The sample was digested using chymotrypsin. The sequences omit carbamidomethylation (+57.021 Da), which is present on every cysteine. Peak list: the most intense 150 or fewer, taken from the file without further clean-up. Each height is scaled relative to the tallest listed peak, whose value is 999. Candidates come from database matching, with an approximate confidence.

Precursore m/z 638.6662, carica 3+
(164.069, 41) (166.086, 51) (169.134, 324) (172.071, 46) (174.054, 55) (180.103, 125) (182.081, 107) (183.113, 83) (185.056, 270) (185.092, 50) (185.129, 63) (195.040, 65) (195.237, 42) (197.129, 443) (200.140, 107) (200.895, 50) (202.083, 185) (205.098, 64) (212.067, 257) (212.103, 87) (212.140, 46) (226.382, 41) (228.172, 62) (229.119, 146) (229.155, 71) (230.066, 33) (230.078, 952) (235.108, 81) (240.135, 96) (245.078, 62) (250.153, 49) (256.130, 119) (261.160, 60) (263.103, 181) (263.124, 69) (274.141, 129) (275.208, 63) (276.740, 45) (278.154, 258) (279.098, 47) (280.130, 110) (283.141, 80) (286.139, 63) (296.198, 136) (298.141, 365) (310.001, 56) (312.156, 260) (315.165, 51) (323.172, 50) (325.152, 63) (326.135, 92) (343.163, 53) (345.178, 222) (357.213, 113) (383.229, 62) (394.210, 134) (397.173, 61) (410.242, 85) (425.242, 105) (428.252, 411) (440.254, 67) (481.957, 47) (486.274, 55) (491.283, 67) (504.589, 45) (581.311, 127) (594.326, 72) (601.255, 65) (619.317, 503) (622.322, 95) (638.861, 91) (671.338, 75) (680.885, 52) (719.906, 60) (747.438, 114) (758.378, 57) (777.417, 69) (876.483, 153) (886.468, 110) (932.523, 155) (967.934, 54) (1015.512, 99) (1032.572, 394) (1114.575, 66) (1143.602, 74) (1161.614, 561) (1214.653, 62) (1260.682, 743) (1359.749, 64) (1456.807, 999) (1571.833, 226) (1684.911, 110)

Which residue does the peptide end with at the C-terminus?
Lysine (K).

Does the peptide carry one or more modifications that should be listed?
None to report.

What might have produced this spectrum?
  DNIDPVVEGVEKQESKK, probability 0.99

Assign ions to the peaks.
mz,ion
1456.81,y13
230.08,b2
1260.68,y11
1161.61,y10
197.13,int(PV)
1032.57,y9
169.13,int(PV-CO)
312.16,int(DPV)
212.07,b2-H2O
1571.83,y14
345.18,int(ESK)
202.08,a2
876.48,y7
229.12,int(ID)
296.20,int(PVV)
581.31,y10^2
747.44,y6
357.21,int(VEK)
1684.91,y15
425.24,int(IDPV)
326.14,b3-NH3
1143.60,y10-H2O
777.42,y14-H2O^2
491.28,y4
1359.75,y12
286.14,int(VEG)
275.21,y2
325.15,b3-H2O
719.91,y13-H2O^2
343.16,b3
315.17,a3

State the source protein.
F-ATPase gamma subunit (CELE_Y69A2AR.18, Q95XJ0), residues 78 to 94.

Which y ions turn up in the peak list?
y2, y4, y6, y7, y9, y10, y11, y12, y13, y14 and y15.